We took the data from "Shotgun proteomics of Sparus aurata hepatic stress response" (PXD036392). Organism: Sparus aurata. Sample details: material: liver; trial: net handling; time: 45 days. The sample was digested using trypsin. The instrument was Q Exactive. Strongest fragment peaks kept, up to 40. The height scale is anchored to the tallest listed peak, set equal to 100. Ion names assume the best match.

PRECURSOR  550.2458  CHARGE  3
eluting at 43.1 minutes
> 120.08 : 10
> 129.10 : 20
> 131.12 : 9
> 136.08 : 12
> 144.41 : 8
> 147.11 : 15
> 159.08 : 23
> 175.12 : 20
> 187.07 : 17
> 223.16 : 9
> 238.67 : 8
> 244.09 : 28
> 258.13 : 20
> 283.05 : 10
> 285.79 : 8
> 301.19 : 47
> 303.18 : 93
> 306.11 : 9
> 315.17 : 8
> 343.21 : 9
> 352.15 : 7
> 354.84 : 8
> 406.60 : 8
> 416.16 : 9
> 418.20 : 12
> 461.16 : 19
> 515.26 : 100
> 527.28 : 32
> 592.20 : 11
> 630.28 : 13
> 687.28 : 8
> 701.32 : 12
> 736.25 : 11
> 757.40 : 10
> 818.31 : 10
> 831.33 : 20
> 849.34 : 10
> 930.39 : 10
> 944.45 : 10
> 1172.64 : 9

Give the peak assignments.
175.12 is y1 +R, 303.18 is y2 +Q, 418.20 is y3 +D, 515.26 is y4 +P, 258.13 is y4²⁺, 630.28 is y5 +D, 701.32 is y6 +A, 849.34 is b7, 831.33 is b7-H2O, 416.16 is b7-H2O²⁺, 930.39 is b8-H2O, 159.08 is internal-AD-CO, 187.07 is internal-AD, 244.09 is internal-DQ, 315.17 is internal-GSVA, 461.16 is internal-C[Carbamidomethyl]YH, 592.20 is internal-C[Carbamidomethyl]YHM, 136.08 is immonium Y

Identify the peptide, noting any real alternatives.
IC[Carbamidomethyl]YHMGSVADPDQR
Reliability: 99%
Close rivals: none

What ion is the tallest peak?
m/z 515.26 is labelled y4, which refers to the last 4 residues (PDQR), charge 1+.

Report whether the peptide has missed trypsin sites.
No missed cleavages.

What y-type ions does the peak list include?
y1, y2, y3, y4, y5 and y6.